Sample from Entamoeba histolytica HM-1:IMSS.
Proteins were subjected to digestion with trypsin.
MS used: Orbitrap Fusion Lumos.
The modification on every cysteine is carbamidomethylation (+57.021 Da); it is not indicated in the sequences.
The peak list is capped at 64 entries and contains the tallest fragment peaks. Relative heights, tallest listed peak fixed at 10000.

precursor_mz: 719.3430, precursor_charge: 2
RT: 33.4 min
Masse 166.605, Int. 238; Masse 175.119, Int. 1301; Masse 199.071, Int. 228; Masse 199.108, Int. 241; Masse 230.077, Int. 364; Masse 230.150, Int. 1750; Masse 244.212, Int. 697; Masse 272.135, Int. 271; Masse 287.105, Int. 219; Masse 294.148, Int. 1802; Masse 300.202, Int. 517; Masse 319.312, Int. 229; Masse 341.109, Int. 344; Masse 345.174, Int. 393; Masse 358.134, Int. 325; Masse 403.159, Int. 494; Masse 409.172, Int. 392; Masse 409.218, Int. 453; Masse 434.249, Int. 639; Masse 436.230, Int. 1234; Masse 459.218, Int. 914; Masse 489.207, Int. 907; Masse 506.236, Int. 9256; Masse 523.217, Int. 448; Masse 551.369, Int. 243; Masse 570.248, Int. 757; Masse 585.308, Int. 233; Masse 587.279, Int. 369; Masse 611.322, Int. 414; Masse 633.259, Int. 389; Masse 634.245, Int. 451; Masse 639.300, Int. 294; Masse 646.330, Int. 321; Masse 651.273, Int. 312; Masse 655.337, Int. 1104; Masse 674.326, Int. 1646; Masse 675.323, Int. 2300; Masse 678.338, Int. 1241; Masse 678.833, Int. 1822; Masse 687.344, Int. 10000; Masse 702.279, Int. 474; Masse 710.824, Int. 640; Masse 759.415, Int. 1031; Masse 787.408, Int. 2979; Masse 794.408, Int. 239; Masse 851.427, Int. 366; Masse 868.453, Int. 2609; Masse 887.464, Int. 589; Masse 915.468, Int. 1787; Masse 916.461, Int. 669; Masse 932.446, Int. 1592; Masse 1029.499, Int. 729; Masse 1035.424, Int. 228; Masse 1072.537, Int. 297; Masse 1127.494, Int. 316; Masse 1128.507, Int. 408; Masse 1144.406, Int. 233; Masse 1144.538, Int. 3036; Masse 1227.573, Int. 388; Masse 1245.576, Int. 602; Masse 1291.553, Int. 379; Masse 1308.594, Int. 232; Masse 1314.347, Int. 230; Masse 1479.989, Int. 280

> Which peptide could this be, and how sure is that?
RFSDPAIQNDM(+15.99)K - firm

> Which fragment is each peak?
internal ND 230.077, y2-CH4SO 230.150, y2 294.148, y3-CH4SO 345.174, internal QND 358.134, y3 409.172, y4-CH4SO 459.218, b4-NH3 489.207, b4 506.236, y4 523.217, y5-CH4SO 587.279, y5-H2O 633.259, y5-NH3 634.245, a6 646.330, y5 651.273, b6 674.326, p-CH4SO 2+ 687.344, p-NH3 2+ 710.824, a7 759.415, b7 787.408, y8-CH4SO 868.453, b8 915.468, y8 932.446, b9 1029.499, b10-NH3 1127.494, b10-NH3 M+1 1128.507, b10 1144.538, b11-CH4SO 1227.573, b11 1291.553

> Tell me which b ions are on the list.
b4, b6, b7, b8, b9, b10 and b11.

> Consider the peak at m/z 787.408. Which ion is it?
The signal at m/z 787.408 corresponds to b7, namely the first 7 residues (RFSDPAI), charge 1+.

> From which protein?
Heat shock protein 70, putative (EHI_052860, C4M3S5), residues 79 to 90.

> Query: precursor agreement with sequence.
Calc. m/z 719.3432, error -0.3 ppm.